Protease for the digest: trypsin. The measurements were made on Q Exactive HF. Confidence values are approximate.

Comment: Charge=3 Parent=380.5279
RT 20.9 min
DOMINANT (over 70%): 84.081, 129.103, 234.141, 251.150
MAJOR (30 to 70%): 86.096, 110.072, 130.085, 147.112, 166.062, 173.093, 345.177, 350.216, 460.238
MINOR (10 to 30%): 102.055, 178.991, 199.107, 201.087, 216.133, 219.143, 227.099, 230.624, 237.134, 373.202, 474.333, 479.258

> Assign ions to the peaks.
{"147.112": "y1 +K", "234.141": "y2 +S", "460.238": "y4 +PE", "230.624": "y4^2", "251.150": "b2 +LH", "350.216": "b3 +V", "479.258": "b4 +E", "129.103": "y1-H2O", "130.085": "y1-NH3", "216.133": "y2-H2O", "345.177": "y3-H2O", "173.093": "y3-H2O^2", "237.134": "HV internal", "84.081": "imm(K-NH3)", "86.096": "imm(L/I)", "102.055": "imm(E)", "110.072": "imm(H)"}

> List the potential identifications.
{"LHVENSPESK": 0.99}

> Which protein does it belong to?
Hydroxymethylglutaryl-CoA synthase (mvaS, A0A0H2ZLW5, Streptococcus pneumoniae), residues 131 to 140.

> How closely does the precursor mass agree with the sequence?
The theoretical value, m/z 380.5279, yields a relative error of 0.0 ppm.

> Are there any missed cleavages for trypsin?
Zero.